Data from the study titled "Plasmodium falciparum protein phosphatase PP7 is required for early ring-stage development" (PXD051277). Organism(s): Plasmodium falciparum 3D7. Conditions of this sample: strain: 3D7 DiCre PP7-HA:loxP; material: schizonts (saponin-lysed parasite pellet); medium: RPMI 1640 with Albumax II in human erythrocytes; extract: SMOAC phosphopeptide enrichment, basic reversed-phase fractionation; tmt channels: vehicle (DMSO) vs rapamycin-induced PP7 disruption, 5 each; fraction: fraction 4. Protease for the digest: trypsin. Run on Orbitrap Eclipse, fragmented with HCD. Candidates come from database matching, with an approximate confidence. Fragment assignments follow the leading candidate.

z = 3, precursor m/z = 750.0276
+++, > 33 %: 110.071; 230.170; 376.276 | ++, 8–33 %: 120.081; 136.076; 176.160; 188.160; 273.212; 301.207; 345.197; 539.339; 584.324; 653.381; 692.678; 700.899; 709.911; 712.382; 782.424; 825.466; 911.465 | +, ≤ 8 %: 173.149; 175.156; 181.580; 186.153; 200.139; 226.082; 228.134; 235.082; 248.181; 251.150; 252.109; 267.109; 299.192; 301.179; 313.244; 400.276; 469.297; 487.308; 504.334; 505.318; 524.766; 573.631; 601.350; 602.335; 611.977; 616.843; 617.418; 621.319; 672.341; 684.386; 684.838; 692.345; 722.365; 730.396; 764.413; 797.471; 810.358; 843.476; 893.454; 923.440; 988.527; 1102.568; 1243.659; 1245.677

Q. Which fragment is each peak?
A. y1+ (376.276), y2+ (539.339), y3+ (653.381), y4+ (782.424), y5+ (911.465), y6++ (524.766), b1+ (301.207), b2+ (400.276), b5+ (810.358), b6+ (923.440), y4-H2O+ (764.413), y5-H2O+ (893.454), b3-H3PO4+ (469.297), b4-H3PO4+ (584.324), b5-H3PO4+ (712.382), b6-H3PO4+ (825.466), b7-H3PO4+ (988.527), b8-H3PO4+ (1102.568), b10-H3PO4++ (684.838), a1+ (273.212), internal NH (252.109), internal HE (267.109), imm. H (110.071), imm. Y (136.076), whole tag (230.170)

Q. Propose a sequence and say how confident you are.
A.
* (+229.16)-AVS(+79.97)DQLYNHEENYK(+229.16) (prob. 99%)

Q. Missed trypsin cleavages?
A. None.